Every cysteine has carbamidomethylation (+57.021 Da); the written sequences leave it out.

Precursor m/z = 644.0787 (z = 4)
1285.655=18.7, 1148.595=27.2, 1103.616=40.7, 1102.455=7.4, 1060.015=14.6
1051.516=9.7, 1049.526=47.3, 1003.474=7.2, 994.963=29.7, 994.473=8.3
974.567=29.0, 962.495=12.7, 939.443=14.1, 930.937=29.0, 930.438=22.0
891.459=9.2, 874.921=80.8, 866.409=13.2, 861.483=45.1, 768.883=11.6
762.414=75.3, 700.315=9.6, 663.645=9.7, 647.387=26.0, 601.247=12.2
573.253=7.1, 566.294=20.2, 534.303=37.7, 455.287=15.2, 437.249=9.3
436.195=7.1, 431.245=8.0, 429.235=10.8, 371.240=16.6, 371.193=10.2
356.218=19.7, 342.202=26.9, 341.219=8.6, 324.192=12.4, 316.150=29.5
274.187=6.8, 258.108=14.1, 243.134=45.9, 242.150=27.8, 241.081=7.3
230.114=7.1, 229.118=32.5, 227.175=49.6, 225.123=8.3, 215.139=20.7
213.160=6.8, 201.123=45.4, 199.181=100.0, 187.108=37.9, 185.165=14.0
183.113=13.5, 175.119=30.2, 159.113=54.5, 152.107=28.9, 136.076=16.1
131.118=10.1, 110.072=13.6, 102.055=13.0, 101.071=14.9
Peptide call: ILEVLQEPDNHHVSAEDLYK[Crotonyl]R - high
Formula: C114H177N31O37 | Theoretical neutral mass: 2572.2922 Da | Bonds covered: 17 of 20 | Protein: Ferric uptake regulation protein (fur, P0A9B1) | Neutral mass: 2572.286 Da | Residues the ladder does not order: P8-D9, N10-H11
Peak labels: [(101.071, "Q immonium"), (102.055, "E immonium"), (110.072, "H immonium"), (136.076, "Y immonium"), (159.113, "int VS-CO"), (175.119, "y1"), (185.165, "int VL-CO"), (187.108, "int VS"), (199.181, "a2"), (201.123, "int EV-CO"), (213.160, "int VL"), (215.139, "int LE-CO"), (225.123, "int LE-H2O"), (227.175, "b2"), (229.118, "int EV"), (230.114, "int QE-CO"), (242.150, "int LQ"), (243.134, "int LE"), (258.108, "int QE"), (324.192, "int LEV-H2O"), (341.219, "int VLQ"), (342.202, "int LEV"), (356.218, "b3"), (371.193, "int LQE"), (371.240, "y2"), (455.287, "b4"), (534.303, "y3"), (601.247, "int PDNHH"), (647.387, "y4"), (700.315, "int PDNHHV"), (762.414, "y5"), (768.883, "y12^2"), (866.409, "y14-NH3^2"), (874.921, "y14^2"), (891.459, "y6"), (930.438, "y15-H2O^2"), (930.937, "y15-NH3^2"), (939.443, "y15^2"), (962.495, "y7"), (994.473, "y16-H2O^2"), (994.963, "y16-NH3^2"), (1003.474, "y16^2"), (1049.526, "y8"), (1060.015, "y17^2"), (1148.595, "y9"), (1285.655, "y10")]

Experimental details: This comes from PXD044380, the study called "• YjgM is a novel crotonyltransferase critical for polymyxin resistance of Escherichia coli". Taxon: Escherichia coli. The study asks whether lysine crotonylation occurs in Escherichia coli and how the crotonyltransferase YjgM affects polymyxin resistance through crotonylation of PmrA. Crotonylated peptides were enriched from whole-cell protein digests and analysed by LC-MS/MS. Only one wild-type run is deposited here. Experimental condition: material: whole-cell protein; genotype: wild type; extract: crotonyl-lysine peptide enrichment. Proteins were proteolysed with trypsin. Setup: Q Exactive, HCD.